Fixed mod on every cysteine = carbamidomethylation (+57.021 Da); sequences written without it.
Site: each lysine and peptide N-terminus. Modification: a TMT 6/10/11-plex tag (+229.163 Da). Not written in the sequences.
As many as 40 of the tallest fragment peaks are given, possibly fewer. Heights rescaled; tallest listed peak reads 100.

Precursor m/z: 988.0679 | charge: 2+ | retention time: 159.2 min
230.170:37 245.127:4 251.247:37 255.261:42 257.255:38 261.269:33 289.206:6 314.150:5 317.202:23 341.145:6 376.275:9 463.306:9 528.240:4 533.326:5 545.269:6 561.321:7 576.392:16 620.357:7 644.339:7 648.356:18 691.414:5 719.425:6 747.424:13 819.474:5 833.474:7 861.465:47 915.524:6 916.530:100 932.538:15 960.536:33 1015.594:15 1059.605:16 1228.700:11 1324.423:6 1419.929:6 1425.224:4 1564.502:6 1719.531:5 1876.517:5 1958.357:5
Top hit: SPFSVNVVPGADLSK [confident, 99%]
PTMs: only the fixed ones | Cleavages seen: 12 of 14 | Source protein: Calponin-homology (CH) domain-containing protein (MGAL_10B092334B, A0A8B6CEG0) | Residues: 1183-1197 | Protein's organism: Mytilus galloprovincialis | Neutral mass: 1974.121 Da | Order taken from the database: P2-F3, G10-A11
Peak identities:
y1 +K 376.275
y2 +S 463.306
y3 +L 576.392
y4 +D 691.414
y6 +GA 819.474
y7 +P 916.530
y8 +V 1015.594
y10 +NV 1228.700
b1 +S 317.202
b3 +PF 561.321
b4 +S 648.356
b5 +V 747.424
b6 +N 861.465
b7 +V 960.536
b8 +V 1059.605
a1 289.206
a3 533.326
a4 620.357
a5 719.425
a6 833.474
a7 932.538
int PF 245.127
int PGAD 341.145
int PFSVN 545.269
int PFSVNV 644.339
intact tag 230.170

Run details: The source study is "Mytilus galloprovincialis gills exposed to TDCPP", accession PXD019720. Sample from Mytilus galloprovincialis. Proteolytic enzyme: trypsin. The peptides were measured on LTQ Orbitrap Elite.